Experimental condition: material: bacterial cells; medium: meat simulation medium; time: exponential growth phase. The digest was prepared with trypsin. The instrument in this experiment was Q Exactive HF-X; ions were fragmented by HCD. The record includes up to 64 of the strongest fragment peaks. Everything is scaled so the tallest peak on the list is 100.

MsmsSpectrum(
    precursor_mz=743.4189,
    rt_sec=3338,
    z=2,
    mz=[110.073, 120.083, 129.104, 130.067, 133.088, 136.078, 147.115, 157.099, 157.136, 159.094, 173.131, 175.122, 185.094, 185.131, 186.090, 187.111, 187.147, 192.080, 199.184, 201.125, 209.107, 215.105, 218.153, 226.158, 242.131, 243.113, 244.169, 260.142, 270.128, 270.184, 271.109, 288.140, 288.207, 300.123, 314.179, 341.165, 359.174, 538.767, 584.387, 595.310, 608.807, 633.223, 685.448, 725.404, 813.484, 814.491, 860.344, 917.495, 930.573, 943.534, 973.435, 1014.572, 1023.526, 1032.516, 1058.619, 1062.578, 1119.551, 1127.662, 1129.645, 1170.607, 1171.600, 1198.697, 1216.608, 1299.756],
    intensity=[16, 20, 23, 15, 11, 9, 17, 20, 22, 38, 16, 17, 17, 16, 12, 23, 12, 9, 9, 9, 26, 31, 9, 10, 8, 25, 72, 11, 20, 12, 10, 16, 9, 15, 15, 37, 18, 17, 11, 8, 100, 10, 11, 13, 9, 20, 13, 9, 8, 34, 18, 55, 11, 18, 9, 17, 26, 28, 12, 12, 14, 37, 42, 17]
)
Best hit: WTALAEENGLLLR
Conf.: 99%
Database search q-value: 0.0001
Measured neutral mass: 1484.823 Da
Explained peaks: y1 at 175.122; y2 at 288.207; y6 at 685.448; y7 at 814.491; y8 at 943.534; y9 at 1014.572; y10 at 1127.662; y11 at 1198.697; y12 at 1299.756; b2 at 288.140; b3 at 359.174; b2-H2O at 270.128; b3-H2O at 341.165; a2 at 260.142; immonium W at 159.094